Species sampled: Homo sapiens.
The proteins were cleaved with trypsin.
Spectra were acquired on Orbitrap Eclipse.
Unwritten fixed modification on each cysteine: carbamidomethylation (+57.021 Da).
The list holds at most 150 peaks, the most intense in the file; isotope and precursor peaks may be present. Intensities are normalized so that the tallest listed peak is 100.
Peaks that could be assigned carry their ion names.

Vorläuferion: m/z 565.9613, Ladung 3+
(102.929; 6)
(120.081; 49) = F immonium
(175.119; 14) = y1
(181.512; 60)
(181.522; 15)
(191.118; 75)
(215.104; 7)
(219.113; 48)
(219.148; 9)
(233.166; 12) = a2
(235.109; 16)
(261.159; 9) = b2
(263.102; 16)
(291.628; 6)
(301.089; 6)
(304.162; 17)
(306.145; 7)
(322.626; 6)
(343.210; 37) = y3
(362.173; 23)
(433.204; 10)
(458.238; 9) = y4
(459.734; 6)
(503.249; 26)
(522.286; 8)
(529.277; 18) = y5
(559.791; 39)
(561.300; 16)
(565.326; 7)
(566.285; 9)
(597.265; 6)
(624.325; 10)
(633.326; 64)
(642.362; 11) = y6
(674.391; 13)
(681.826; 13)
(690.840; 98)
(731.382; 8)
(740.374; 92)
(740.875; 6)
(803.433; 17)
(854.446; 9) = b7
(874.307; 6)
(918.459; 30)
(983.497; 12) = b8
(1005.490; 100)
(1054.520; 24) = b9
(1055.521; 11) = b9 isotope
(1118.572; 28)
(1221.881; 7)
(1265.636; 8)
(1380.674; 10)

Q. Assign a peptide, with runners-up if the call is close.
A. FIDHLLDEALADPAR, 0.99

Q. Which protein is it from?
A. Xaa-Pro dipeptidase (PEPD, P12955), residues 417 to 431.

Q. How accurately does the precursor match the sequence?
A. That is an error of -0.4 ppm, since the calculated m/z is 565.9615.